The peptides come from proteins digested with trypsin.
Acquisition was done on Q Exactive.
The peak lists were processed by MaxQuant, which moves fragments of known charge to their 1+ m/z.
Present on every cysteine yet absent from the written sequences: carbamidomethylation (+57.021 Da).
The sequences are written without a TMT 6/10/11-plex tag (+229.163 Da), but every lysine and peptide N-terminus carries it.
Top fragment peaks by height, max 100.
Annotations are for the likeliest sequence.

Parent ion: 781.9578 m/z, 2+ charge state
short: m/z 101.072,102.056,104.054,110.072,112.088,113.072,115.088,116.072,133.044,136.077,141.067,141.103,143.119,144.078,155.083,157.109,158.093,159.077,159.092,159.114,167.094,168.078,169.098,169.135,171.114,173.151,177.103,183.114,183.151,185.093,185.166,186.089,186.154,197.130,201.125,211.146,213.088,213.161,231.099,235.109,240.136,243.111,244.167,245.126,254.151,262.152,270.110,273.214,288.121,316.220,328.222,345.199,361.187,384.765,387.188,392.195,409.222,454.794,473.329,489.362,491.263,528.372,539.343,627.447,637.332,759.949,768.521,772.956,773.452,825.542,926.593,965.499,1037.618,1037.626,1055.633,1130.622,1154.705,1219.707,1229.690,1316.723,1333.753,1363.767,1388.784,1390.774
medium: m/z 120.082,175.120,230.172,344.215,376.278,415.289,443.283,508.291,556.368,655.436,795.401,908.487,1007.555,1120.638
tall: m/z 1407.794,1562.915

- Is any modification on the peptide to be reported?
  No.

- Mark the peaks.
  175.120	y1+ +R
262.152	y2+ +S
409.222	y3+ +F
508.291	y4+ +V
637.332	y5+ +E
795.401	y7+ +GT
908.487	y8+ +I
1007.555	y9+ +V
1120.638	y10+ +L
1219.707	y11+ +V
344.215	b1+ +N
443.283	b2+ +V
556.368	b3+ +L
655.436	b4+ +V
768.521	b5+ +I
825.542	b6+ +G
926.593	b7+ +T
1055.633	b8+ +E
1154.705	b9+ +V
157.109	y1-H2O+
158.093	y1-NH3+
245.126	y2-NH3+
392.195	y3-NH3+
491.263	y4-NH3+
539.343	b3-NH3+
1037.618	b8-H2O+
316.220	a1+
415.289	a2+
528.372	a3+
772.956	prec-H2O++
773.452	prec-NH3++
1562.915	prec+
141.067	int GT-H2O
143.119	int IG-CO
159.077	int GT
171.114	int IG
185.166	int VL-CO
213.088	int TE-H2O
213.161	int VL
231.099	int TE
235.109	int FS
270.110	int GTE-H2O
288.121	int GTE
387.188	int GTEV
102.056	imm E
112.088	imm R-NH3
120.082	imm F
230.172	cleaved tag

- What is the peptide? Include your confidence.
  NVLVIGTEVFSR
Posterior probability: 0.99
Runners-up: none

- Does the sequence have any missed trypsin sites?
  Missed sites: 0.

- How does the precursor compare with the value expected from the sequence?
  The expected m/z is 781.9588, making the error -1.3 ppm.